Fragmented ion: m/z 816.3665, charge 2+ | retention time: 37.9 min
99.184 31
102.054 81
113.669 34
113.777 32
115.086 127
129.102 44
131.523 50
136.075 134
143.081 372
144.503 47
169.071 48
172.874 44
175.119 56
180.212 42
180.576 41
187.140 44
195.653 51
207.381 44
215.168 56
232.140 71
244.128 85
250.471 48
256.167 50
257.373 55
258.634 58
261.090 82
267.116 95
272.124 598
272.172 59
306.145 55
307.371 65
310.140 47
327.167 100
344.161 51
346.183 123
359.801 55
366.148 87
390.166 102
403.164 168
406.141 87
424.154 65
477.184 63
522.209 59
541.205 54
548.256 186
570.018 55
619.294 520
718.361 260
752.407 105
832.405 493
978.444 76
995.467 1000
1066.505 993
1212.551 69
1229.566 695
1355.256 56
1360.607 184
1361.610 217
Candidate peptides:
#1 AAEMYAYNVSWNGR	0.99
Chemical formula: C72H102N20O22S; Monoisotopic mass: 1630.7198 Da; Explained intensity: 77%; Cleavages seen: 11 of 13; Measured neutral mass: 1630.718 Da; Residues the ladder does not order: S10-W11
Assignments:
995.467 y8
1066.505 y9
1229.566 y10
272.124 b3
619.294 y5
832.405 y7
143.081 b2
718.361 y6
1361.610 y11 iso1
1360.607 y11
403.164 b4
136.075 imm. Y
115.086 a2
346.183 y3
366.148 int. MYA
406.141 int. EMY-H2O
244.128 a3
261.090 int. EM
102.054 imm. E
978.444 y8-NH3
232.140 y2
1212.551 y10-NH3
424.154 int. EMY
175.119 y1

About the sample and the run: Sample from Prevotella intermedia ATCC 25611 = DSM 20706. Experimental condition: strain: ATCC 25611. Protease used: trypsin. Acquired on Orbitrap Fusion Lumos.